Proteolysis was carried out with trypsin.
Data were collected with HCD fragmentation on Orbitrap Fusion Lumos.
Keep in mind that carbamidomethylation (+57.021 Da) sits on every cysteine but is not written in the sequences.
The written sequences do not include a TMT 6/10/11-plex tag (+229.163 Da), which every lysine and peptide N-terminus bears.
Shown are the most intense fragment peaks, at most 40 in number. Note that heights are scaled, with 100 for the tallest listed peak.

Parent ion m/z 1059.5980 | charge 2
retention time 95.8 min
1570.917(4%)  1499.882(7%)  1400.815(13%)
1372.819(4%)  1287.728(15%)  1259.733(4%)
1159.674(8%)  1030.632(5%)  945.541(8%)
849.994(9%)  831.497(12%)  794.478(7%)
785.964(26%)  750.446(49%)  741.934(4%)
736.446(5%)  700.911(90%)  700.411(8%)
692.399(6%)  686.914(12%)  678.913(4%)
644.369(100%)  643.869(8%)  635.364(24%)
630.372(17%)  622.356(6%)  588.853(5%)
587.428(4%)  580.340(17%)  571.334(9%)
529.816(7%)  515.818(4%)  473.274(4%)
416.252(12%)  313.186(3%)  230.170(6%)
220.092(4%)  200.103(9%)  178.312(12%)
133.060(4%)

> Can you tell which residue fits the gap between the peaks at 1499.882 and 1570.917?
They sit 71.035 apart, and that matches alanine (A) (residue mass 71.037).

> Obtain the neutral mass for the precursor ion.
With 1.00728 as the proton mass, (m/z − 1.00728) × 2 = 2117.181 Da.

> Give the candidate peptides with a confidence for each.
KEDNLTQLVAQLSSN (prob. 0.99)

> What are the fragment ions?
ion	m/z
y1+ +N	133.060
y2+ +S	220.092
b1+ +K	587.428
b3+ +ED	831.497
b4+ +N	945.541
b6+ +LT	1159.674
b7+ +Q	1287.728
b7++	644.369
b8+ +L	1400.815
b8++	700.911
b9+ +V	1499.882
b9++	750.446
b10+ +A	1570.917
b10++	785.964
b11++ +Q	849.994
b7-H2O++	635.364
b8-NH3++	692.399
b9-NH3++	741.934
a7+	1259.733
a8+	1372.819
int(AQ)	200.103
int(AQL)	313.186
tag ion	230.170

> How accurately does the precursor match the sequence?
Taking 1059.5940 as the calculated m/z, the error equals +3.8 ppm.

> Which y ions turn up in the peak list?
y1 and y2.

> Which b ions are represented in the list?
b1, b3, b4, b6, b7, b8, b9, b10 and b11.